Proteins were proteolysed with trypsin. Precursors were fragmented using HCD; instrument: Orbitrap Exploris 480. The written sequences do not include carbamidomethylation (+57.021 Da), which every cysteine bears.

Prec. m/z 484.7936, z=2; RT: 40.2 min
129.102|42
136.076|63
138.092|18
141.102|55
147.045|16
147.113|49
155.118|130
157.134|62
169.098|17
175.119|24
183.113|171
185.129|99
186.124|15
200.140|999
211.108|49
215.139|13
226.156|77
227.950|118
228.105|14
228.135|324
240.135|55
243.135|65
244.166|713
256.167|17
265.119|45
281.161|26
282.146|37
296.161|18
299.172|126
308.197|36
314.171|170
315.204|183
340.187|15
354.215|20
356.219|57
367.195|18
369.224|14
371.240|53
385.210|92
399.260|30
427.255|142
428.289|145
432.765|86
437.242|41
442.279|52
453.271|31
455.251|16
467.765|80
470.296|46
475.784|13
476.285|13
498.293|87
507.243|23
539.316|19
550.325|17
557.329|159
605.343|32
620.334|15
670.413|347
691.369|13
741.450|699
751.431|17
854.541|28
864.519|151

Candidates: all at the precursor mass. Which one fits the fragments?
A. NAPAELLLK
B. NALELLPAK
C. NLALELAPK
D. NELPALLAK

Answer: C

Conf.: 99%
Peak annotations:
  200.140 a2
  244.166 y2
  741.450 y7
  670.413 y6
  228.135 b2
  315.204 y3
  314.171 internal ALE
  557.329 y5
  428.289 y4
  427.255 internal LALE
  299.172 b3
  185.129 internal LA
  226.156 y2-H2O
  243.135 internal LE
  157.134 internal LA-CO
  356.219 internal LEL
  141.102 internal AP-CO
  211.108 b2-NH3
  147.113 y1
  129.102 y1-H2O
  282.146 b3-NH3
  854.541 y8
  281.161 b3-H2O
  539.316 y5-H2O
  296.161 internal ALE-H2O
  169.098 internal AP
  476.285 prec-NH3 2+
  215.139 internal LE-CO
  475.784 prec-H2O 2+